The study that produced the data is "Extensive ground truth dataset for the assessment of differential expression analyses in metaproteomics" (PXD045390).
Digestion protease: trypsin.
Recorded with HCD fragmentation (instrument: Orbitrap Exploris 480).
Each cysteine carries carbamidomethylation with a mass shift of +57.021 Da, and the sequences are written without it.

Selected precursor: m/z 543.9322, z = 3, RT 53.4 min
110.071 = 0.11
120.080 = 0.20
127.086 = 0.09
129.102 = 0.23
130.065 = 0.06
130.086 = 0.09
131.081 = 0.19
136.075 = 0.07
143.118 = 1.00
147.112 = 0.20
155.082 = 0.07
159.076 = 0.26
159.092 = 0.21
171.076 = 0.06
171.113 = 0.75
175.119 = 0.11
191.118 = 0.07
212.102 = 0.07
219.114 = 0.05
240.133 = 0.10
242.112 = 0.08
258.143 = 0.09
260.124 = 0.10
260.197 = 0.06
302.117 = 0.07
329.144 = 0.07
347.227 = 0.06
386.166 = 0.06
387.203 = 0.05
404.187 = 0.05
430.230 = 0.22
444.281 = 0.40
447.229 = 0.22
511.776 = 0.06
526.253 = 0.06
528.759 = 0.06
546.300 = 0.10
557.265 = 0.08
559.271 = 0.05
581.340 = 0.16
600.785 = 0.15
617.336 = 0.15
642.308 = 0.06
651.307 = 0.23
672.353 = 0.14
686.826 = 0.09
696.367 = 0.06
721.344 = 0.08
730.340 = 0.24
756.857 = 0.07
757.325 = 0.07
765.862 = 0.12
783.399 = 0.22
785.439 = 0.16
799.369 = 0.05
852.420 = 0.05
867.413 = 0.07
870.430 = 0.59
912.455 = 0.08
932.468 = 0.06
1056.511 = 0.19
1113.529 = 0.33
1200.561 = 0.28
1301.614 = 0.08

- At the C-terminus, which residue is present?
  That is lysine (K).

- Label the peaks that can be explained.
  Imm-H at 110.071 | y1-H2O at 129.102 | y1-NH3 at 130.086 | int. AS-CO at 131.081 | a2 at 143.118 | y1 at 147.112 | int. AS at 159.076 | Imm-W at 159.092 | b2 at 171.113 | b3-H2O at 240.133 | int. SAT-H2O at 242.112 | b3 at 258.143 | int. SAT at 260.124 | y2 at 260.197 | y3 at 347.227 | b5 at 430.230 | y4 at 444.281 | y9^2 at 528.759 | y10^2 at 557.265 | y5 at 581.340 | y11^2 at 600.785 | y12-H2O^2 at 642.308 | y12^2 at 651.307 | y13^2 at 686.826 | y6 at 696.367 | y14-H2O^2 at 721.344 | y14^2 at 730.340 | y15-H2O^2 at 756.857 | y15^2 at 765.862 | y7 at 783.399 | y8-H2O at 852.420 | y8 at 870.430 | y9 at 1056.511 | y10 at 1113.529 | y11 at 1200.561 | y12 at 1301.614

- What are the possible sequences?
  VASATSGWSSDHPSLK
Confidence: 99%

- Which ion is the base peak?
  The ion a2 accounts for m/z 143.118: the first 2 residues (VA), charge 1+, minus CO.

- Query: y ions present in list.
  y1, y2, y3, y4, y5, y6, y7, y8, y9, y10, y11, y12, y13, y14 and y15.